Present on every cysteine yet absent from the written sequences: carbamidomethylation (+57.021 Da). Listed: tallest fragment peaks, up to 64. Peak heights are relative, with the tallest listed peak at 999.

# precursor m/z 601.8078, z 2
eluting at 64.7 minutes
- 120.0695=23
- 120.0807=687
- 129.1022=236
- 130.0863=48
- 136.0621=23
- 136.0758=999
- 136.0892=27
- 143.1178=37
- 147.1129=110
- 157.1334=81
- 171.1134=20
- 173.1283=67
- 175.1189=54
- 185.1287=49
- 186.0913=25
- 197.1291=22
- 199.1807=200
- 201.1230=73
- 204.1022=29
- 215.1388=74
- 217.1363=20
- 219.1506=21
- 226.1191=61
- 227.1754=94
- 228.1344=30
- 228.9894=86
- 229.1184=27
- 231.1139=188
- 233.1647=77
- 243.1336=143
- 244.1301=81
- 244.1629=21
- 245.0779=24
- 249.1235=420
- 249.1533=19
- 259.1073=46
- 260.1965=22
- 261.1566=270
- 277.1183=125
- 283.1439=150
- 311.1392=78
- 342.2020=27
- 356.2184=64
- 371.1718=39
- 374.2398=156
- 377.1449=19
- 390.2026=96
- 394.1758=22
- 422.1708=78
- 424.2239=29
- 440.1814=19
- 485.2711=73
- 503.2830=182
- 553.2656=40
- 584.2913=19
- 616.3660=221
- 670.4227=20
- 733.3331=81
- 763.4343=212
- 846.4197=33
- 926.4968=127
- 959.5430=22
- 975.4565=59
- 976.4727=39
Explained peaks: y1 = 147.1129; y2 = 261.1566; y3 = 374.2398; y4 = 503.2830; y5 = 616.3660; y6 = 763.4343; y7 = 926.4968; b2 = 277.1183; b3 = 440.1814; y1-H2O = 129.1022; y1-NH3 = 130.0863; y2-NH3 = 244.1301; y4-H2O = 485.2711; b2-H2O = 259.1073; b3-H2O = 422.1708; a2 = 249.1235; LE-CO internal = 215.1388; LN internal = 228.1344; LE internal = 243.1336; FY-CO internal = 283.1439; FY internal = 311.1392; LEL internal = 356.2184; FLE internal = 390.2026; YFL internal = 424.2239; YFLE internal = 553.2656; immonium F = 120.0807; immonium Y = 136.0758
Candidate sequences:
1. EFYFLELNK (90%)
2. EFYFLEINK (10%)
The I/L forms fit the peaks equally well.
Monoisotopic mass: 1201.6019 Da | Intensity explained: 73% | Cleavages seen: 7 of 8 | Precursor neutral mass: 1201.601 Da

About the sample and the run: Sample details: organism: Metallosphaera javensis and Candidatus Micrarchaeota ARM-1; material: whole cells; treatment: co-culture with symbiont ARM-1. Peptides were produced with trypsin as the protease. MS instrument: Orbitrap Exploris 480 | fragmentation: HCD.